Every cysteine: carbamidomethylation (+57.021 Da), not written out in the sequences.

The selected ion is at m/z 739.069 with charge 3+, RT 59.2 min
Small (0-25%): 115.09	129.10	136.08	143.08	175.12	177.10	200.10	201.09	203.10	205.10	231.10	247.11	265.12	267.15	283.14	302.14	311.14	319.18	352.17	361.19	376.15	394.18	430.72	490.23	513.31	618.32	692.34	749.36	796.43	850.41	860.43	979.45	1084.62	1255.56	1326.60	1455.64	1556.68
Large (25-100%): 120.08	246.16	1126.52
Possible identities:
  KLPVLNFSAGGVATPADAALM(ox)R (weak)
Observed mass: 2214.185 Da
Annotation: 175.12 = y1; 692.34 = y6; 860.43 = y8; 430.72 = y8++; 1084.62 = b11; 513.31 = y5-CH4SO; 796.43 = y8-CH4SO; 120.08 = imm. F
Probable second peptide in the scan: AAGFFYTEAEFETMKEDAR/3 at m/z 738.34, with 143.08 = b2; 200.10 = b3; 246.16 = y2; 361.19 = y3; 490.23 = y4; 618.32 = y5; 749.36 = y6; 850.41 = y7; 979.45 = y8; 1126.52 = y9; 1255.56 = y10; 1326.60 = y11; 1455.64 = y12

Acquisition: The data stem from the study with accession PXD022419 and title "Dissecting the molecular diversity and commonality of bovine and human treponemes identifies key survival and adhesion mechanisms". Experimental condition: material: cell pellet. Proteolytic enzyme: trypsin. Acquired on Q Exactive.